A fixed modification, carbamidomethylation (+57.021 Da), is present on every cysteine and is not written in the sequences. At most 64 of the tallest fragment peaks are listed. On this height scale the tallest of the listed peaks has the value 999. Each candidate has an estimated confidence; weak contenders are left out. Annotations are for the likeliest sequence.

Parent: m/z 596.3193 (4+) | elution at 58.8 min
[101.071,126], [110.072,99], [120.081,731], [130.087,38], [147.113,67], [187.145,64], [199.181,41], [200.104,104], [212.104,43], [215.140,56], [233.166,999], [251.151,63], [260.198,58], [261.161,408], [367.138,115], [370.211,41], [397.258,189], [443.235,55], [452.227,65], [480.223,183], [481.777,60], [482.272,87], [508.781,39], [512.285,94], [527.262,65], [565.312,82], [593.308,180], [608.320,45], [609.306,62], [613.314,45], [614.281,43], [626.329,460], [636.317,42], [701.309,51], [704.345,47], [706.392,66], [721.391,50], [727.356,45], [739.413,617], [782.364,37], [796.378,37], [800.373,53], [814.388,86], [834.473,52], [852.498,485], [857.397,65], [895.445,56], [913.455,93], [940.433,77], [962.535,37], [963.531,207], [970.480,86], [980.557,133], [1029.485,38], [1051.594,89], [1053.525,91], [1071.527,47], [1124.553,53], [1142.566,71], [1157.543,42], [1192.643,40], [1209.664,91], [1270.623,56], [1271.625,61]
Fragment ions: y1 147.11, y2 260.20, y3 397.26, y4 512.29, y5 626.33, y6 739.41, y6^2+ 370.21, y7 852.50, y8 980.56, y9 1051.59, y11 1209.66, b2 261.16, y1-17 130.09, y5-18 608.32, y5-17 609.31, y8-17 963.53, y8-18^2+ 481.78, y8-17^2+ 482.27, y11-17 1192.64, b8-17 970.48, b19-17^2+ 1053.53, a2 233.17, int. LT-28 187.15, int. AQ 200.10, int. LT 215.14, int. HI 251.15, int. NDH 367.14, int. INDH 480.22, imm(Q) 101.07, imm(H) 110.07, imm(F) 120.08
Assignment: LFLTNFHNSVGTAQLINDHIK
Match probability: 99%
Modified residues: none; Elemental formula: C108H168N30O31; Calculated monoisotopic mass: 2381.2492 Da; Precursor mass error: -0.5 ppm; Protein match: Kallistatin (SERPINA4, A0A6J2B954); Protein positions: 167-187; Organism: Zalophus californianus; Observed mass: 2381.248 Da; Order not shown by the fragments: L1-F2, L3-V10, G11-T12

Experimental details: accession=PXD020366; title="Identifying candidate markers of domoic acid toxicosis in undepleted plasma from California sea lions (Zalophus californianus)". The sample material stems from Zalophus californianus. Experimental condition: material: plasma, undepleted. Digested with trypsin. The instrument in this experiment was Orbitrap Fusion Lumos.